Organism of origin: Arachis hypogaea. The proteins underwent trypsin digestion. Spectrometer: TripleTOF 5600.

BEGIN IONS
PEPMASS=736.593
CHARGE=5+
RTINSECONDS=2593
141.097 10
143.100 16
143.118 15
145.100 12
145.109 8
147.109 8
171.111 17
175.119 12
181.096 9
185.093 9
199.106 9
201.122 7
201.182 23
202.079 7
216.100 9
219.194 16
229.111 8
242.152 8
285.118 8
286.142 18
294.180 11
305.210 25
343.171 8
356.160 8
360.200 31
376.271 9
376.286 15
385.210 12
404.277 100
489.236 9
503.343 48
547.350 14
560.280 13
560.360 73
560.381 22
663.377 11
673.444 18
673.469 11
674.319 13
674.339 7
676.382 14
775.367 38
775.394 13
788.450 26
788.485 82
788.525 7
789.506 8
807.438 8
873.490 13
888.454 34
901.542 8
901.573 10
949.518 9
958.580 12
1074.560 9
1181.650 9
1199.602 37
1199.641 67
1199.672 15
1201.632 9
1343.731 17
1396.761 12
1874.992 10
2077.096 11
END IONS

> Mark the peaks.
175.119 = y(1) +R, 360.200 = y(3) +GQ, 489.236 = y(4) +E, 560.280 = y(5) +A, 674.319 = y(6) +N, 775.367 = y(7) +T, 888.454 = y(8) +I, 1199.641 = y(11) +PTI, 873.490 = y(14)^2 +GGK(+304.21), 1874.992 = y(15) +E, 2077.096 = y(17) +AM, 1074.560 = y(18)^2 +A, 404.277 = b(1) +(+304.21)-V, 503.343 = b(2) +V, 560.381 = b(3) +G, 673.444 = b(4) +I, 788.485 = b(5) +D, 901.573 = b(6) +L, 958.580 = b(7) +G, 343.171 = y(3)-NH3, 1181.650 = y(11)-H2O, 1343.731 = b(11)-H2O, 376.286 = a(1), 143.118 = int. GI-CO, 171.111 = int. GI, 181.096 = int. PT-H2O, 199.106 = int. PT, 385.210 = int. VGID, 547.350 = int. GGK(+304.21), 305.210 = whole tag

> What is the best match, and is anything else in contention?
(+304.21)-VVGIDLGTTNSAVAAMEGGK(+304.21)PTIITNAEGQR (near certain)